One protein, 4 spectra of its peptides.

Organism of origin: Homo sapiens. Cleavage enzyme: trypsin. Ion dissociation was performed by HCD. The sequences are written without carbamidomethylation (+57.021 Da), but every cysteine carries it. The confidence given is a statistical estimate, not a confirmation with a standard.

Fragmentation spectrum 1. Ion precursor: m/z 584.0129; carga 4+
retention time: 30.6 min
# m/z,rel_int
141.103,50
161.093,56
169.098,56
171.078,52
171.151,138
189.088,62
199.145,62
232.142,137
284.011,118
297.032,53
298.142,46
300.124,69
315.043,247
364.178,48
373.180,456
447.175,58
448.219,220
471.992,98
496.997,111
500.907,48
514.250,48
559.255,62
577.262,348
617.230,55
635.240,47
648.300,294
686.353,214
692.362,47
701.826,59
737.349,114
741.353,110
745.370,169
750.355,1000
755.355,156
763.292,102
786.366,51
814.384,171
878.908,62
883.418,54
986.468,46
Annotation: y2 +GR = 232.142; y4 +SE = 448.219; y5 +E = 577.262; y6 +A = 648.300; y7 2+ +P = 373.180; y10 +PGS = 986.468; y13 2+ +MRE = 701.826; y14 2+ +P = 750.355; y16 2+ +GA = 814.384; b2 +TS = 189.088; b4 +EE = 447.175; b6 +MG = 635.240; b8 +AG = 763.292; y5-H2O = 559.255; y7-H2O 2+ = 364.178; y14-H2O 2+ = 741.353; b2-H2O = 171.078; b3-H2O = 300.124; b6-H2O = 617.230; a2 = 161.093; internal AP-CO = 141.103; internal AP = 169.098; internal PAE = 298.142; internal PMRE = 514.250
Best match: TSEEMGAGAPMREPGSPAESEGR [0.99]

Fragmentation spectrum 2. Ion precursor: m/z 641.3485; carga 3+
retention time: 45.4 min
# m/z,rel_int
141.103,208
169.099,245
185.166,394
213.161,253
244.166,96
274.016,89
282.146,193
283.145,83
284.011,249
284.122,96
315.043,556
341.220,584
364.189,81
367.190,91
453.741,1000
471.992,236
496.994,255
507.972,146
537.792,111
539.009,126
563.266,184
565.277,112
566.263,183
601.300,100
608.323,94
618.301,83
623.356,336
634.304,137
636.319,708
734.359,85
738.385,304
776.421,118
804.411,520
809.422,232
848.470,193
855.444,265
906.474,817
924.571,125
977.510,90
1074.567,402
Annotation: y2 +PK = 244.166; y3 +P = 341.220; y6 +GPQ = 623.356; y7 +D = 738.385; y8 +A = 809.422; y9 +P = 906.474; y9 2+ = 453.741; y10 +A = 977.510; y11 +P = 1074.567; y11 2+ = 537.792; y17 2+ = 855.444; y18 3+ +L = 608.323; b2 +VL = 213.161; b8 = 848.470; a2 = 185.166; internal AP-CO = 141.103; internal AP = 169.099; internal PPS = 282.146; internal GPQ = 283.145; internal PPSPW = 565.277; internal PADGPQ = 566.263; internal PPSPWA = 636.319
Best match: VLPPSPWAPAPADGPQPPK [0.99]

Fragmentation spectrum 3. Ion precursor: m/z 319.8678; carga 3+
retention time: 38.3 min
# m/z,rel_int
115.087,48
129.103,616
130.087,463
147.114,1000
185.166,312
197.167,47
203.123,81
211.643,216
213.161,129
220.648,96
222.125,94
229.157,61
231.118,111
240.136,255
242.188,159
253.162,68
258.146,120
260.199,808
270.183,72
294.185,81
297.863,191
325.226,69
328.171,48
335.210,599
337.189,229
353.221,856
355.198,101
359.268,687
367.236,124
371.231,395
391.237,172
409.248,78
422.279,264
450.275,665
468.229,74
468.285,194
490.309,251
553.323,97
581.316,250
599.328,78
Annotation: y1 +K = 147.114; y2 +L = 260.199; y3 +V = 359.268; y4 +M = 490.309; y5 2+ +P = 294.185; b2 +EK = 258.146; b3 +L = 371.231; b4 +P = 468.285; b5 +M = 599.328; y1-H2O = 129.103; y1-NH3 = 130.087; y2-H2O = 242.188; b2-H2O = 240.136; b3-H2O = 353.221; b4-H2O = 450.275; b5-H2O = 581.316; internal VL-CO = 185.166; internal MV-CO = 203.123; internal VL = 213.161; internal MV = 231.118; internal PMV = 328.171
Best match: EKLPMVLK [0.99]

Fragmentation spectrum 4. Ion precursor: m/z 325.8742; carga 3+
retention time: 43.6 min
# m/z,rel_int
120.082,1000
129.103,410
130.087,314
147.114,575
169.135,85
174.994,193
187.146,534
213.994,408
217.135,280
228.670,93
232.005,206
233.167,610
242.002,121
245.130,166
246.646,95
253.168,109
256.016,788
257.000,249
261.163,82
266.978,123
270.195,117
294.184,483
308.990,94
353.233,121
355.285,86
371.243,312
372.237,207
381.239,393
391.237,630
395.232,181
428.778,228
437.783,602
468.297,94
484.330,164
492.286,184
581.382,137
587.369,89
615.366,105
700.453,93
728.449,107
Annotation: y1 +K = 147.114; y2 +F = 294.184; y3 +T = 395.232; y4 +P = 492.286; y4 2+ = 246.646; y6 2+ +RL = 381.239; y7 2+ +I = 437.783; b3 +TIR = 371.243; b4 +L = 484.330; b5 +P = 581.382; y1-H2O = 129.103; y1-NH3 = 130.087; y6-H2O 2+ = 372.237; y7-H2O 2+ = 428.778; b3-H2O = 353.233; a2 = 187.146; internal IR = 270.195; internal RLPT = 468.297; imm. F = 120.082
Best match: TIRLPTFK [0.99]

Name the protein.
Signal peptide peptidase-like 2B (SPPL2B, Q8TCT7).

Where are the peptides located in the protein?
TIRLPTFK (339-346), EKLPMVLK (391-398), VLPPSPWAPAPADGPQPPK (507-525), TSEEMGAGAPMREPGSPAESEGR (555-577).

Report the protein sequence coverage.
The coverage comes to 58 of 592 residues, or 10%.